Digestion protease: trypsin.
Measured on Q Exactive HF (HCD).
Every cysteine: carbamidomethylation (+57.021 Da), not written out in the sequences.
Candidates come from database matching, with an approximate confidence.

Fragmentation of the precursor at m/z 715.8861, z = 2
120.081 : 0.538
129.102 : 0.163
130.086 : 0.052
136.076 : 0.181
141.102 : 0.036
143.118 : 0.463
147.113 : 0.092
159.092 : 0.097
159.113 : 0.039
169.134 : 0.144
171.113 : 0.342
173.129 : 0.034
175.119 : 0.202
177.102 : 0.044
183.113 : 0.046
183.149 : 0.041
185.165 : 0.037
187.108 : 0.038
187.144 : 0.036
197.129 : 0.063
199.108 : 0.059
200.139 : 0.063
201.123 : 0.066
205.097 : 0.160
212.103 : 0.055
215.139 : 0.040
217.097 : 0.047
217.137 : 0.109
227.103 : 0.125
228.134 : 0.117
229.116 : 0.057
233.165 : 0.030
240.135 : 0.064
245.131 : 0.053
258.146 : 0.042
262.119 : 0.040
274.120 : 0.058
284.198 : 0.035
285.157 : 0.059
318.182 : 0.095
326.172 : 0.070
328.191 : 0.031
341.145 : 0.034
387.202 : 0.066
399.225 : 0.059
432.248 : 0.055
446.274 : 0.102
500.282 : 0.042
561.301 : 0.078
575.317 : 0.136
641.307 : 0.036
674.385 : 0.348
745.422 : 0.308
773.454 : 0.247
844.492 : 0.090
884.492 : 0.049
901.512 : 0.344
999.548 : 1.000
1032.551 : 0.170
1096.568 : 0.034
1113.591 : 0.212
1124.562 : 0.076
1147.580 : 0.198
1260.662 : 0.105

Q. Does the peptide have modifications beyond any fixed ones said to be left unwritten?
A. No reportable modification.

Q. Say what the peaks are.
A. y9 at 999.548, immonium F at 120.081, internal-GI-CO at 143.118, y6 at 674.385, internal-GI at 171.113, y7 at 773.454, y10 at 1113.591, y1 at 175.119, b2 at 205.097, y5 at 575.317, internal-PE at 227.103, internal-IN at 228.134, y4 at 446.274, b3 at 318.182, internal-PEV at 326.172, internal-SI at 201.123, internal-IN-CO at 200.139, internal-GIN at 285.157, internal-PE-CO at 199.108, internal-NP at 212.103, y8-H2O at 884.492, internal-SI-H2O at 183.113, a2 at 177.102, y9(2+) at 500.282, y10-NH3 at 1096.568, internal-NPE at 341.145, internal-SI-CO at 173.129

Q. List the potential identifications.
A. FGINPEVVESIAR (prob. 0.99)

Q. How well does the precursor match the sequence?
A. Calculated m/z: 715.8855; error: +0.8 ppm.

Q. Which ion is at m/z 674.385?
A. Peak at m/z 674.385, assigned y6: the last 6 residues (VESIAR), charge 1+.

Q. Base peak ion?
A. The peak at m/z 999.548 belongs to y9, i.e. the last 9 residues (PEVVESIAR), charge 1+.

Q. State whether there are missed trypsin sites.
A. There are none.